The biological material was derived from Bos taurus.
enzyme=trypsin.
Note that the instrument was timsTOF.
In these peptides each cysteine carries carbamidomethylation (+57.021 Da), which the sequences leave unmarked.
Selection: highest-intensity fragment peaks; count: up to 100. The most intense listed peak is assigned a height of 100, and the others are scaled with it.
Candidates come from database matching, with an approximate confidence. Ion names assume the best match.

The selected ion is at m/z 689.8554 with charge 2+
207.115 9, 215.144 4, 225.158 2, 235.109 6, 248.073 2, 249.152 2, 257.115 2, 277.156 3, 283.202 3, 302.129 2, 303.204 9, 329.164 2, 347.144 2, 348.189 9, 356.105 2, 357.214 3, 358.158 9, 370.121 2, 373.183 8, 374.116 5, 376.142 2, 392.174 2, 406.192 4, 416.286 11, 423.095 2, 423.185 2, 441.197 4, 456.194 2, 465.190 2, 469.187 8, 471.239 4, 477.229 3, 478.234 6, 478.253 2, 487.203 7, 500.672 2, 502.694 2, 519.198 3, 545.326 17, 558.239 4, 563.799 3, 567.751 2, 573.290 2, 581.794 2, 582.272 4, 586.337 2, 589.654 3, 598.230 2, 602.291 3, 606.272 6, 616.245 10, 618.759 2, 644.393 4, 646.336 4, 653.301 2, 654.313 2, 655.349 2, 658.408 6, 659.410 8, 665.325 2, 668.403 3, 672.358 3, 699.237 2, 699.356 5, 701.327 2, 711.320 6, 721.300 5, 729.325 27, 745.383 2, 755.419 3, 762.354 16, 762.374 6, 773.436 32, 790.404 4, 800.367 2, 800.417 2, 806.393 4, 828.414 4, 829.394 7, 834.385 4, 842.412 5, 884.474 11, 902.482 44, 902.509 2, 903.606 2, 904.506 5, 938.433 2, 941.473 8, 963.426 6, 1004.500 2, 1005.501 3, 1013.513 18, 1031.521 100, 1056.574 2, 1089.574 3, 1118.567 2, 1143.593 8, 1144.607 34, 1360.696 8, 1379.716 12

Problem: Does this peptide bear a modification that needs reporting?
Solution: None.

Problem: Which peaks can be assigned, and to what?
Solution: 303.204 is y3, 416.286 is y4, 545.326 is y5, 658.408 is y6, 773.436 is y7, 902.482 is y8, 1031.521 is y9, 1144.607 is y10, 235.109 is b2, 348.189 is b3, 477.229 is b4, 606.272 is b5, 721.300 is b6, 834.385 is b7, 963.426 is b8, 755.419 is y7-H2O, 884.474 is y8-H2O, 1013.513 is y9-H2O, 563.799 is y10-H2O²⁺, 207.115 is a2, 806.393 is a7, 277.156 is internal YI, 356.105 is internal EED-H2O, 358.158 is internal EDL, 374.116 is internal EED, 406.192 is internal YIE, 487.203 is internal IEED

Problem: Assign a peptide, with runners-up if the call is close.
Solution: AYIEEDLELVGK - 99%

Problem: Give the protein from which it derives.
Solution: C-1-tetrahydrofolate synthase, cytoplasmic (MTHFD1, A4FUD0), residues 722 to 733.

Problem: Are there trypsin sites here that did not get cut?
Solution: There are none.

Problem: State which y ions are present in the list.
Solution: y3, y4, y5, y6, y7, y8, y9 and y10.

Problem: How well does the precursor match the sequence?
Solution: Calculated m/z 689.8587 implies an error of -4.7 ppm.